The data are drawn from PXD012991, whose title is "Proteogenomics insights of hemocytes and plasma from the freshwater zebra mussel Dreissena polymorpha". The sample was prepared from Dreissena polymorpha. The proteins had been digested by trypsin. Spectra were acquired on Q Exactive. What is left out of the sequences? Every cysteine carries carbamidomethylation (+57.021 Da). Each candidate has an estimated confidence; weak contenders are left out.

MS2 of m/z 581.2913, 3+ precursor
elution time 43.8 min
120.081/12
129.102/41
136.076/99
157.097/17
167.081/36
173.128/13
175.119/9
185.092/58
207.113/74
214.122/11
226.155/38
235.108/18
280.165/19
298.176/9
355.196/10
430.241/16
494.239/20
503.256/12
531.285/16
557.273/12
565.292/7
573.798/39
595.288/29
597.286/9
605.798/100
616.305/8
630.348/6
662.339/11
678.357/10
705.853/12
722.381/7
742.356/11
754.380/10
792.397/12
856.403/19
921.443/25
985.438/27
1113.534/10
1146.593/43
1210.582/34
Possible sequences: {"YAPSIPKENFTAM[Oxidation]TR": 0.99}
Modifications: oxidation on M13
Monoisotopic mass: 1740.8505 Da
Precursor error: +0.9 ppm
Cleavages seen: 11 of 14
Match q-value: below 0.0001
Residues the ladder does not order: Y1-A2, A12-T14
Fragment assignments:
  120.081 immonium F
  136.076 immonium Y
  157.097 internal PS-CO
  167.081 internal PS-H2O
  175.119 y1
  185.092 internal PS
  207.113 a2
  226.155 internal PK
  235.108 b2
  280.165 internal PSI-H2O
  298.176 internal PSI
  355.196 internal PKE
  430.241 y4-CH4SO
  494.239 y4
  503.256 y13 3+
  531.285 y5-CH4SO
  557.273 y9 2+
  565.292 b10-H2O 2+
  573.798 y10-CH4SO 2+
  595.288 y5
  597.286 y10-NH3 2+
  605.798 y10 2+
  616.305 b11-NH3 2+
  662.339 y11 2+
  678.357 y6-CH4SO
  705.853 y12 2+
  722.381 y13-CH4SO 2+
  742.356 y6
  754.380 y13 2+
  792.397 y7-CH4SO
  856.403 y7
  921.443 y8-CH4SO
  985.438 y8
  1113.534 y9
  1146.593 y10-CH4SO
  1210.582 y10